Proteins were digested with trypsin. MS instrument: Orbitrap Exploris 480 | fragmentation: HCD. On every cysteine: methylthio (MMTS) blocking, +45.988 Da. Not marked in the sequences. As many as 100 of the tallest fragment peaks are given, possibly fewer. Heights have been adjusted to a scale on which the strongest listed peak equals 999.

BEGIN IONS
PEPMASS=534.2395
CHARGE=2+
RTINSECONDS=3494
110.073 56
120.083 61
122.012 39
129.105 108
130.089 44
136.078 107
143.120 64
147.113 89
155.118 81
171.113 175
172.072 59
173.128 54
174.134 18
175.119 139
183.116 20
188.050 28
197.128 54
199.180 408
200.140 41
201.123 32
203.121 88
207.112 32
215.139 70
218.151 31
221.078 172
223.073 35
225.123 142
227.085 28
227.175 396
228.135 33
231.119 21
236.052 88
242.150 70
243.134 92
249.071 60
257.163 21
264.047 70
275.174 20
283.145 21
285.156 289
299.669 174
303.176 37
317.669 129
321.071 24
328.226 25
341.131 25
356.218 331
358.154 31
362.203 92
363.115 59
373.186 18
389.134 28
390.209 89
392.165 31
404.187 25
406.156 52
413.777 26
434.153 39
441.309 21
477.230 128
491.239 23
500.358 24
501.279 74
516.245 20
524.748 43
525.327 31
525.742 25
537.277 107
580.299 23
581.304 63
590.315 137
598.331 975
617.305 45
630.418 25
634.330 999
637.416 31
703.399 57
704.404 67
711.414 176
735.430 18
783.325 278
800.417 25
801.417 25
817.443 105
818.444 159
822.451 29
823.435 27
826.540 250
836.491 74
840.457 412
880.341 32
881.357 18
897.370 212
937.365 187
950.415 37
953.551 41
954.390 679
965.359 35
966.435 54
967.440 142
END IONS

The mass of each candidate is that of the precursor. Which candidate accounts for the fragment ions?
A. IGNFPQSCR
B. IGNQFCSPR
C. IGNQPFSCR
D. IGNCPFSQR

Pick D, IGNCPFSQR. Match counts for b and y ions: 7 for A, 7 for B, 7 for C and 13 for D.

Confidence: almost certain, 99%
Matched peaks: 634.330: y5; 954.390: y8; 285.156: b3; 783.325: y6; 897.370: y7; 937.365: y8-NH3; 171.113: b2; 175.119: y1; 317.669: y5^2+; 537.277: y4; 390.209: y3; 406.156: a4; 617.305: y5-NH3; 434.153: b4; 303.176: y2; 880.341: y7-NH3; 392.165: y6^2+; 321.071: int. GNC; 257.163: a3; 373.186: y3-NH3
Likely co-fragmented peptide: VCNLIDSGAK [z=2] - 147.113: y1; 218.151: y2; 249.071: b2; 362.203: y4; 363.115: b3; 477.230: y5; 590.315: y6; 703.399: y7; 817.443: y8; 966.435: y9